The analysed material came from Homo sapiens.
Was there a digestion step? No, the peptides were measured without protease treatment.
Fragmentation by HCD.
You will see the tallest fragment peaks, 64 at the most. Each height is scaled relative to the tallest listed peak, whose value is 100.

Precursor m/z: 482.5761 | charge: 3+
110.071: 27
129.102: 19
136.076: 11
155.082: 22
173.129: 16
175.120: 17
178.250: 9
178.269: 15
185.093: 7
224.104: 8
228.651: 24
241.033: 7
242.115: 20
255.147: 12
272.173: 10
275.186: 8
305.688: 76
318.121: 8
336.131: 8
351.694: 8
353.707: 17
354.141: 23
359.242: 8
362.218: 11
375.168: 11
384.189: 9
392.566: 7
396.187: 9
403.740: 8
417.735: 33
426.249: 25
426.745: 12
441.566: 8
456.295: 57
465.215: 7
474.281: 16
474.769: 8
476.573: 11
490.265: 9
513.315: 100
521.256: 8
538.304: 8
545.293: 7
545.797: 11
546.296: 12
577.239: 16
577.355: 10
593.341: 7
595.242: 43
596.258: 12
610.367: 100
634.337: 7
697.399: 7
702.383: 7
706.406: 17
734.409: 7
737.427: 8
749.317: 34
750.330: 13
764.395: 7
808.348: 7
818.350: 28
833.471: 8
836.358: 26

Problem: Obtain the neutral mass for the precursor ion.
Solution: Evaluating 3 × (m/z − 1.00728) gives 1444.706 Da.

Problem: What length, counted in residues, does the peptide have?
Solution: 15 amino acid residues.

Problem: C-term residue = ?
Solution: Arginine, symbol R.

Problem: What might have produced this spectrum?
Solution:
1) DTHPGSPGSPGPALR, probability 99%

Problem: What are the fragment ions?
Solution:
y5	513.315
y6	610.367
y6++	305.688
y4	456.295
b6	595.242
b8	749.317
b9-H2O	818.350
H immonium	110.071
b9	836.358
y4++	228.651
b3	354.141
PG internal	155.082
PGS internal	242.115
y1	175.120
b6-H2O	577.239
prec-H2O+++	476.573
b8++	375.168
PGSPG internal	396.187
b3-H2O	336.131
y3	359.242
y9-H2O	833.471
PGS-H2O internal	224.104
y6-NH3	593.341
y7	697.399
SP internal	185.093